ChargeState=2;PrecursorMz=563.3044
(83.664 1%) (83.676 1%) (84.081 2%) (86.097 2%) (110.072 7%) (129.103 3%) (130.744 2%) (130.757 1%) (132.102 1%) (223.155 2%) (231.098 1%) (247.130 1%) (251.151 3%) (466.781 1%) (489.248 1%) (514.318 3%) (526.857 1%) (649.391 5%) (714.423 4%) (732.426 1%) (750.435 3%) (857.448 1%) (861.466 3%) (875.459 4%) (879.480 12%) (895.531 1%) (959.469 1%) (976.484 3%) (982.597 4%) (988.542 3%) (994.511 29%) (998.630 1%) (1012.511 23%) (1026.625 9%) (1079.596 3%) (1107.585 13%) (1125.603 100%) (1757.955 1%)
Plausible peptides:
  HLRNKTEDL - almost certain
Mods: none | Chemical formula: C47H80N16O16 | Calculated monoisotopic mass: 1124.5938 Da | Error: +0.4 ppm | Bonds covered: 6 of 8 | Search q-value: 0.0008 | Protein's organism: Homo sapiens | Stretches of unproven order: R3-K5
Ion assignments:
(83.664 1%)(n/a) (83.676 1%)(n/a) (84.081 2%)(immonium K-NH3) (86.097 2%)(immonium L/I) (110.072 7%)(immonium H) (129.103 3%)(n/a) (130.744 2%)(n/a) (130.757 1%)(n/a) (132.102 1%)(y1) (223.155 2%)(a2) (231.098 1%)(n/a) (247.130 1%)(y2) (251.151 3%)(b2) (466.781 1%)(n/a) (489.248 1%)(b8-NH3++) (514.318 3%)(n/a) (526.857 1%)(n/a) (649.391 5%)(b5) (714.423 4%)(n/a) (732.426 1%)(b6-H2O) (750.435 3%)(b6) (857.448 1%)(y7-H2O) (861.466 3%)(b7-H2O) (875.459 4%)(y7) (879.480 12%)(b7) (895.531 1%)(n/a) (959.469 1%)(n/a) (976.484 3%)(n/a) (982.597 4%)(n/a) (988.542 3%)(y8) (994.511 29%)(b8) (998.630 1%)(n/a) (1012.511 23%)(n/a) (1026.625 9%)(n/a) (1079.596 3%)(n/a) (1107.585 13%)(n/a) (1125.603 100%)(precursor) (1757.955 1%)(n/a)

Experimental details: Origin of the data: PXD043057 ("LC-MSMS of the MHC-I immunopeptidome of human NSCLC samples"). Species sampled: Homo sapiens. Sample details: material: lung tumor tissue; clinical group: non-small cell lung carcinoma; extract: MHC class I immunoprecipitation (W6/32), eluted peptides. Protease: none. These spectra were measured on orbitrap.